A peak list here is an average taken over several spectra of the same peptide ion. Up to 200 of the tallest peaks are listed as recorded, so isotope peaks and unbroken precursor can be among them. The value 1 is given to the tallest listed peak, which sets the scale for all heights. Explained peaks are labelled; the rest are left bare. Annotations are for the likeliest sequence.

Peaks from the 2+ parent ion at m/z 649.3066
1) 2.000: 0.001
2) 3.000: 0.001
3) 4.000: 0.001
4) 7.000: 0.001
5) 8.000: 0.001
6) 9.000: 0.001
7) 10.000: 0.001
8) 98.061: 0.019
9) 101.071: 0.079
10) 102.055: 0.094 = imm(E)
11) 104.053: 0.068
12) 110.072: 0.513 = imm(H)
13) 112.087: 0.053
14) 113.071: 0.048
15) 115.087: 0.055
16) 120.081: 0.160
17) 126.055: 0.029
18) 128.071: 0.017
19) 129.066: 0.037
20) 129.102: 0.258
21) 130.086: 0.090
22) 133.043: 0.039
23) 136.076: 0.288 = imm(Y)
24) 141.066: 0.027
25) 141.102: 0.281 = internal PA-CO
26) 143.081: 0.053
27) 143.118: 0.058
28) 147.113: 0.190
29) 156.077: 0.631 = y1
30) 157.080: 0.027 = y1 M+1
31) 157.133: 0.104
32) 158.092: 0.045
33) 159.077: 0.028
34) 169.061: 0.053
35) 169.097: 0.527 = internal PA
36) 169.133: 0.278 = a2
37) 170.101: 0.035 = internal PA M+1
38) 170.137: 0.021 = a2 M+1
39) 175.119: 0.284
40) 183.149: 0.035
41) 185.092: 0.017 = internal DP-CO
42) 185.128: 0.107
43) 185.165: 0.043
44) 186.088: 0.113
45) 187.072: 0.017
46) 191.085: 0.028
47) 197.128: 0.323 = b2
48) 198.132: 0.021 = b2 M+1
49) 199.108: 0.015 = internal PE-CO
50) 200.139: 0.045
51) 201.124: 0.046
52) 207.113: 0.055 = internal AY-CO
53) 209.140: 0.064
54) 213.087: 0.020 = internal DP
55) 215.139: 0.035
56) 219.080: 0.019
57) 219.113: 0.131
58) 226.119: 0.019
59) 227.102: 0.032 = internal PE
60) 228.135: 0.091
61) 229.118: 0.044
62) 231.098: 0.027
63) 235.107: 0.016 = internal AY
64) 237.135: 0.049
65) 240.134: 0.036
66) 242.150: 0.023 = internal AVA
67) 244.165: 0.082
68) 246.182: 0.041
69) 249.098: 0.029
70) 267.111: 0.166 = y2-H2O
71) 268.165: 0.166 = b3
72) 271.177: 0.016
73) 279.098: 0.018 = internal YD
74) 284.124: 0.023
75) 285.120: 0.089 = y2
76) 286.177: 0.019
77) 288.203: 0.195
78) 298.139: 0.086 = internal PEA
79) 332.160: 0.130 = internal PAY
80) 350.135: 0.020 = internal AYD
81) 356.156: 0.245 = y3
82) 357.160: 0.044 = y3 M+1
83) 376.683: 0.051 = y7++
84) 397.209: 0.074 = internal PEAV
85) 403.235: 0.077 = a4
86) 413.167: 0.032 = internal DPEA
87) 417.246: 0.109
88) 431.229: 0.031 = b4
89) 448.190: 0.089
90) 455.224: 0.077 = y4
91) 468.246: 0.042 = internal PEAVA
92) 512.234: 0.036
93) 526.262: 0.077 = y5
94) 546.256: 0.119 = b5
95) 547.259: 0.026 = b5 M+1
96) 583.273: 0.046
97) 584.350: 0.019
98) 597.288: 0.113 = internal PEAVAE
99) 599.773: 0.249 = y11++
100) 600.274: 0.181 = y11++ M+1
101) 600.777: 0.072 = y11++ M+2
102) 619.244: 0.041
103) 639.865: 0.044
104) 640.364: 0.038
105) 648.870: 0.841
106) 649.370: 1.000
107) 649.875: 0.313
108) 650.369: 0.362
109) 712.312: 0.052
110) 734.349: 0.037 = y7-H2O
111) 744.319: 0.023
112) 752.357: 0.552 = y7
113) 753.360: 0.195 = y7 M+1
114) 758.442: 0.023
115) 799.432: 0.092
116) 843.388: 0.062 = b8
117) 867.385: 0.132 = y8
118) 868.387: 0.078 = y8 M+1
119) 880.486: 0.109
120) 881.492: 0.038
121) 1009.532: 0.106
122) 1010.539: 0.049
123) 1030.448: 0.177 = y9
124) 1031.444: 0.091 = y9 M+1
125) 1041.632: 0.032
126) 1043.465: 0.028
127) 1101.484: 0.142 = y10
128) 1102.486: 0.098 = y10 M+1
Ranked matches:
- VPAYDPEAVAEH 99%
Modified residues: none
Formula: C58H84N14O20
Species: Escherichia coli
Order taken from the database: P6-E7

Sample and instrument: Sample organism: Escherichia coli. Fragment ions were generated by HCD.